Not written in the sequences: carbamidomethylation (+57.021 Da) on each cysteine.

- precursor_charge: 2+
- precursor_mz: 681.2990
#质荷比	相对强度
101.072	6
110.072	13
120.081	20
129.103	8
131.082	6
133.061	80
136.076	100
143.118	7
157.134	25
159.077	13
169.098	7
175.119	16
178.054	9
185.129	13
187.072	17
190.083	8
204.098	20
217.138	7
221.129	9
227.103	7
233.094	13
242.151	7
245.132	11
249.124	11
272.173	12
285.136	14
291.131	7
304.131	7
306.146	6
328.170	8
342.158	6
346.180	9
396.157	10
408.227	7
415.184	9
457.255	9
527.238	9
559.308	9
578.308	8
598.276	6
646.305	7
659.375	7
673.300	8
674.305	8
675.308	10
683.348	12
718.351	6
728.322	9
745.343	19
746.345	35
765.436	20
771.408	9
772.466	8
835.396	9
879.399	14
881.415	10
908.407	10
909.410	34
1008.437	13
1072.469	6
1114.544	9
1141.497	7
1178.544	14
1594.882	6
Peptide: FHGANFAYYSAN (confidence 99%)
Elemental formula: C64H80N16O18
Backbone bonds with an ion: 9 of 11
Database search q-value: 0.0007
Protein match: Endonuclease YhcR (yhcR2, A0ABY3ZAI3)
Protein positions: 173-184
Species: Streptomyces rimosus
Peptide ends: one end was not made by the enzyme
Residues whose order the peaks leave open: F1-H2, A4-N5
Fragment annotation:
mz,ion
110.072,imm H
120.081,imm F
133.061,y1
136.076,imm Y
187.072,y2-NH3
204.098,y2
285.136,b2
291.131,y3
342.158,b3
527.238,b5
674.305,b6
728.322,b7-NH3
745.343,b7
908.407,b8

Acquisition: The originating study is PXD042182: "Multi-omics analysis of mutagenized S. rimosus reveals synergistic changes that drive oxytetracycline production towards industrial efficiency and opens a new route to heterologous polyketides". The sample material stems from Streptomyces rimosus subsp. rimosus. Experimental condition: material: cells. Proteolysis was carried out with trypsin. Measured on Q Exactive HF. Fragments with a clear isotope pattern were recalculated as singly charged ions.